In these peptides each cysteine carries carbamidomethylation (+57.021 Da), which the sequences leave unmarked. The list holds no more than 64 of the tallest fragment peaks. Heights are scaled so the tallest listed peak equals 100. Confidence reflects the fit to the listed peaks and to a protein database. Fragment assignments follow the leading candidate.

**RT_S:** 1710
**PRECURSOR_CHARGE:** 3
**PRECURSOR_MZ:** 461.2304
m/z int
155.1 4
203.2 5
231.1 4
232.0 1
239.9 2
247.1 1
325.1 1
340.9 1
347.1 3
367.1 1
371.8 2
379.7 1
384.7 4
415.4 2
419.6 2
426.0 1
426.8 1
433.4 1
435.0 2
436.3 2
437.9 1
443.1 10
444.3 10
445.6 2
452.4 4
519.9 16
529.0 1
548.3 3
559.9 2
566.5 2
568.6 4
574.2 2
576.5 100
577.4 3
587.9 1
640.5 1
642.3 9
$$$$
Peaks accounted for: 519.9 [y9++] | 347.1 [y9+++] | 576.5 [y10++ +L] | 384.7 [y10+++] | 642.3 [y11++ +M] | 231.1 [b2+ +VM] | 203.2 [a2+]
Proposed peptide: VMLEGAMGDRFR (confidence 90%)
Modifications: none
Chemical formula: C58H96N18O17S2
Theoretical neutral mass: 1380.6642 Da
Explained intensity: 67%
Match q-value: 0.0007
Protein match: Replication protein A subunit (Tb11.01.0870, Q384B5)
Position in protein: 319-330
Protein's organism: Trypanosoma brucei

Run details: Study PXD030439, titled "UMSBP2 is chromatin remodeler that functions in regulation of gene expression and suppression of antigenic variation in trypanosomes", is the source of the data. Organism of origin: Trypanosoma brucei. Recorded for this sample: material: cell lysate; treatment: affinity pull-down with TbUMSBP2 bait; extract: high-salt eluate, SDS-PAGE gel band, tryptic digest. The enzyme used for digestion was trypsin. Instrument used: LTQ Orbitrap. Fragmentation used: CID. Low-resolution MS/MS; allow 0.5 m/z on fragment masses.